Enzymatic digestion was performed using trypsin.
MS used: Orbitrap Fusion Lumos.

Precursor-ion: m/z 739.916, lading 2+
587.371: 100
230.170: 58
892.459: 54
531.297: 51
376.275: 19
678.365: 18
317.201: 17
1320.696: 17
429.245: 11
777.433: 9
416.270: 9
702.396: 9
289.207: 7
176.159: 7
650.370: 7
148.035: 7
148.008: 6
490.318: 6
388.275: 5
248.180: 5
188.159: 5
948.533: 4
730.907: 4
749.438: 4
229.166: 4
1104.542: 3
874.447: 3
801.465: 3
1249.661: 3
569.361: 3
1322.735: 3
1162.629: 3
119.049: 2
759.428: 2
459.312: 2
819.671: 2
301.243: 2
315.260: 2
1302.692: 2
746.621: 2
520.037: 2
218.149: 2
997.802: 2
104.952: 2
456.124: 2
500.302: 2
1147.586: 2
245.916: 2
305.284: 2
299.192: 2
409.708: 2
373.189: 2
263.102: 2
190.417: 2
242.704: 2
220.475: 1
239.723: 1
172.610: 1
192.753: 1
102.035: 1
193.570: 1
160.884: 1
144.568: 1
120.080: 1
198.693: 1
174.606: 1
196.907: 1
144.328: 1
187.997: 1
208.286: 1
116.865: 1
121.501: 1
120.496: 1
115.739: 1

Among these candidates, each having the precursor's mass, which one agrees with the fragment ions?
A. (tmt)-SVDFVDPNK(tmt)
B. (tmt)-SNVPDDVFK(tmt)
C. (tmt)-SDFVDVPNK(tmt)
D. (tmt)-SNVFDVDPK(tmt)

Candidate A.

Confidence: very strong
Fragment annotation:
120.080,immonium F
230.170,cleaved tag
263.102,DF internal
289.207,a1+
317.201,b1+
376.275,y1+
388.275,a2+
416.270,b2+
490.318,y2+
531.297,b3+
569.361,y3-H2O+
587.371,y3+
650.370,a4+
678.365,b4+
702.396,y4+
730.907,parent-H2O++
749.438,a5+
759.428,b5-H2O+
777.433,b5+
801.465,y5+
874.447,b6-H2O+
892.459,b6+
948.533,y6+
1162.629,y8+